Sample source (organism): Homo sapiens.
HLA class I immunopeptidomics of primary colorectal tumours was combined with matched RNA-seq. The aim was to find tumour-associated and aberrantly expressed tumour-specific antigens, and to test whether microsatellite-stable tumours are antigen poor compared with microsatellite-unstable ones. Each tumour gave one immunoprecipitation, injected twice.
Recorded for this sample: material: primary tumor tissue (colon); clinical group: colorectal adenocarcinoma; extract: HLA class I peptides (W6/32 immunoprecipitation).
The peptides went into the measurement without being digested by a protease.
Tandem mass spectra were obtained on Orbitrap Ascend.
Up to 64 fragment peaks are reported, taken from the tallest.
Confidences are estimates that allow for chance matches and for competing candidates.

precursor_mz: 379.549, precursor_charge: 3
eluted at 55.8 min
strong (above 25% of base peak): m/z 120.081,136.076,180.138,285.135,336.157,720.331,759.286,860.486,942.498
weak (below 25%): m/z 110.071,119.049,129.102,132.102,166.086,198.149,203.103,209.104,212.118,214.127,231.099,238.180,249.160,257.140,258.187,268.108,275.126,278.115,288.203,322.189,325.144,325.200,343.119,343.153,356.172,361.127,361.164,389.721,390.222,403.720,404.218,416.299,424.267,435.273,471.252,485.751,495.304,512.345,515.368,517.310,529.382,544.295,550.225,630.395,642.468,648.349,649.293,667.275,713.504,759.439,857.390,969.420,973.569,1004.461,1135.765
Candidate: YLTEDVKRL (99%)
Chemical formula: C51H85N13O16; Matched intensity: 19%; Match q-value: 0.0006; From protein: Nucleoprotein TPR (TPR, P12270); Observed mass: 1135.625 Da; Order taken from the database: none
Annotation: immonium Y at 136.076 | y7 at 860.486 | y5 at 630.395 | y6 at 759.439 | y3 at 416.299 | a2 at 249.160 | y1 at 132.102 | y8 at 973.569 | y4 at 515.368 | y2 at 288.203 | y4++ at 258.187